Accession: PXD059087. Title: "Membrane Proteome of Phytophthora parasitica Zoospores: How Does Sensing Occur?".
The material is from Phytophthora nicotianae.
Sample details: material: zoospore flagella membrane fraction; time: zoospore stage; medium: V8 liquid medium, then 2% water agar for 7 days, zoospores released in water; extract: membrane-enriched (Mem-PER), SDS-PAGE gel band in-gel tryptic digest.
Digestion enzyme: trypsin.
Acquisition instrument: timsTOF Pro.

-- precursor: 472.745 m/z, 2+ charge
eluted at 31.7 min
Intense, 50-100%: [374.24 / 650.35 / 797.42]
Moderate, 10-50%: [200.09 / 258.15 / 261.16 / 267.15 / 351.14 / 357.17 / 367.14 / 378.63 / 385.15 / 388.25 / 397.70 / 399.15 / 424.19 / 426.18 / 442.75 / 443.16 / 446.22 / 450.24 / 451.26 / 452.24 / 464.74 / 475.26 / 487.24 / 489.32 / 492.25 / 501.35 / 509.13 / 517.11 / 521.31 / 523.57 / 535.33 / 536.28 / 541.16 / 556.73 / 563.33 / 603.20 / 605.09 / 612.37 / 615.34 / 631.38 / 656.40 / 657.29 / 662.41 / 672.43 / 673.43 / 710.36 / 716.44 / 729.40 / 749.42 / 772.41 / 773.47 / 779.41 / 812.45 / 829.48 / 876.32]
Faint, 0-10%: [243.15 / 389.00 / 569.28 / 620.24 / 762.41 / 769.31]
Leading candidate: FFQ(+0.98)FLNK
How sure: 99%
Modified residues: deamidation on Q3; Chemical formula: C48H65N9O11; Theoretical neutral mass: 943.4804 Da; Explained intensity: 24%; Cleavages seen: 5 of 6; Protein: Ribosomal protein L13 (AM587_10011751, W2JUG3); Protein positions: 54-60; Observed mass: 943.475 Da; Order not shown by the fragments: N6-K7
Identified fragments:
mz,ion
243.15,y2-H2O
261.16,y2
267.15,a2
374.24,y3
424.19,b3
521.31,y4
650.35,y5
797.42,y6